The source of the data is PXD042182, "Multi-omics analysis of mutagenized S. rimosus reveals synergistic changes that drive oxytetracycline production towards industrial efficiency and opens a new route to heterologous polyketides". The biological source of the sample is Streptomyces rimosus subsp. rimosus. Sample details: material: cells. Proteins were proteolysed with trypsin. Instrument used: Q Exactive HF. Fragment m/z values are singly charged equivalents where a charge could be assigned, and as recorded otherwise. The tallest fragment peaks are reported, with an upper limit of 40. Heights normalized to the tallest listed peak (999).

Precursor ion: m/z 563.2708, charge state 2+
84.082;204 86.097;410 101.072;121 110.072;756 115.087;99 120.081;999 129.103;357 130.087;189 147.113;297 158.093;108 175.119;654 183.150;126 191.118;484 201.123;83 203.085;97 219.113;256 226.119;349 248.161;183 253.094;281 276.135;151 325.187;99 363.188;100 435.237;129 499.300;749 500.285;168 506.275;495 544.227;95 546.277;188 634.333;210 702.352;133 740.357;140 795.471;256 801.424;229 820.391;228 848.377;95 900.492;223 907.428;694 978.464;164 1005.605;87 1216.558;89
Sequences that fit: {"FASGEQPYAR": "99%"}
Calculated mass: 1124.5251 Da
Share of listed intensity explained: 41%
Cleavages seen: 6 of 9
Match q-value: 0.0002
Order not shown by the fragments: G4-E5, P7-A9
Peak labels:
- 175.119: y1
- 506.275: y4
- 634.333: y5
- 820.391: y7
- 907.428: y8
- 978.464: y9
- 219.113: b2
- 158.093: y1-17
- 191.118: a2
- 101.072: Imm-Q
- 120.081: Imm-F